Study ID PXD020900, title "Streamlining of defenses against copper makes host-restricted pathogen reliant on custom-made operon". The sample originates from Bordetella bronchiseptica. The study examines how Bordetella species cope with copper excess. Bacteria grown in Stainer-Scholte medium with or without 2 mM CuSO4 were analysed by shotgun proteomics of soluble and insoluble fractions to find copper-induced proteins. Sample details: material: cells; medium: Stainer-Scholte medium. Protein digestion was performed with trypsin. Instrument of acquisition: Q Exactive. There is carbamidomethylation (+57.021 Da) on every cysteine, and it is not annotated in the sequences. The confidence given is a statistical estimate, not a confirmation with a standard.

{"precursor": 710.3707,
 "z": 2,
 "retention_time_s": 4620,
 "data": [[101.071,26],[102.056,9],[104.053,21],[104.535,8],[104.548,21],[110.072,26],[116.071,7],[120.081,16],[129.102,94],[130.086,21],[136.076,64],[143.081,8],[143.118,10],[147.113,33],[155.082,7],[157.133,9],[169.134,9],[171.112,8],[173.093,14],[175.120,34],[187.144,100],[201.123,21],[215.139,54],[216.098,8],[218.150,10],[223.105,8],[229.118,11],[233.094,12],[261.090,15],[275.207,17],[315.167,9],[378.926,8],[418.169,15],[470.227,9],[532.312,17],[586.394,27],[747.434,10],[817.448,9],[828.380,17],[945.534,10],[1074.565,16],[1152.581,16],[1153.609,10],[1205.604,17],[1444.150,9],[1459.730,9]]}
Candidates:
  TLMEQCAPTIKK | 0.99
Chemical formula: C60H106N16O19S2
Error: +0.5 ppm
Share of listed intensity explained: 48%
Protein: Succinate-semialdehyde dehydrogenase [NAD(P)+] (L490_1587, A0ABR4RCX0)
Position in protein: 245-256
Precursor neutral mass: 1418.727 Da
Ions assigned:
- 147.113: y1
- 275.207: y2
- 586.394: y5
- 1074.565: y9
- 1205.604: y10
- 215.139: b2
- 129.102: y1-H2O
- 130.086: y1-NH3
- 187.144: a2
- 101.071: immonium Q
- 102.056: immonium E
- 104.053: immonium M